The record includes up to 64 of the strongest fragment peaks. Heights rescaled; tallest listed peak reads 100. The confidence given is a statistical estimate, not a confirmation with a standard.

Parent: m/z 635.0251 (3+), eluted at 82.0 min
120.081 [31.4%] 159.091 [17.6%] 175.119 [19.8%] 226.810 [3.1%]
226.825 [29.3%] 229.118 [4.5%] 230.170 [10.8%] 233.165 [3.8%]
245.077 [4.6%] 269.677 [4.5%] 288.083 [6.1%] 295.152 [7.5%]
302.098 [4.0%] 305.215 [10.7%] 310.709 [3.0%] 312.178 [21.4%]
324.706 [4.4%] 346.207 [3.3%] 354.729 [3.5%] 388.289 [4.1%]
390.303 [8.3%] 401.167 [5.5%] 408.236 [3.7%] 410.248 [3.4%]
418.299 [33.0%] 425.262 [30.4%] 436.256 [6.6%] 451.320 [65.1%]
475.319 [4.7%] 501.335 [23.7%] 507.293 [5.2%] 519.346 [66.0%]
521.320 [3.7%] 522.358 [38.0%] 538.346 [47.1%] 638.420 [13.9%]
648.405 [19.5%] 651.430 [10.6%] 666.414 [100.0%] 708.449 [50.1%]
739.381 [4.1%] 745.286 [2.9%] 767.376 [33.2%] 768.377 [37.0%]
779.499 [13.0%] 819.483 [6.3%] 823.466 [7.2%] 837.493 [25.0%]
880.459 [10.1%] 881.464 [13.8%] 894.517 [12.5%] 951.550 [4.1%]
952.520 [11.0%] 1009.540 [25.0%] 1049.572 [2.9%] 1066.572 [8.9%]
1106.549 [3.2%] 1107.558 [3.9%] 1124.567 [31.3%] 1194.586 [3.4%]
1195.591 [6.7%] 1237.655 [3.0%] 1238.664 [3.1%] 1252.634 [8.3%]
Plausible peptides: {"[TMTpro]-ITFIDGDEGILLHR": 0.99}
PTMs: a TMTpro tag on the N-terminus | Theoretical neutral mass: 1902.0536 Da | Precursor error: -0.0 ppm | Explained intensity: 68% | Observed mass: 1902.053 Da
Ion assignments:
666.414  b3
519.346  b2
708.449  y6
538.346  y4
418.299  b1
120.081  imm(F)
1124.567  y10
425.262  y3
1009.540  y9
837.493  y7
501.335  b2-H2O
312.178  y2
175.119  y1
648.405  b3-H2O
638.420  a3
779.499  b4
894.517  b5
952.520  y8
305.215  tag ion
651.430  y5
1066.572  b7
390.303  a1
1252.634  b9
295.152  y2-NH3
819.483  y7-H2O
288.083  internal-DGD
401.167  internal-IDGD
245.077  internal-DE
269.677  y4++
229.118  internal-ID
951.550  b6
302.098  internal-GDE
1107.558  y10-H2O isotope
521.320  y4-NH3
408.236  y3-NH3
354.729  y6++
410.248  y7-H2O++
1106.549  y10-H2O
1238.664  y11 isotope
1237.655  y11

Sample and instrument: The digestion used trypsin. Which instrument? Orbitrap Fusion Lumos.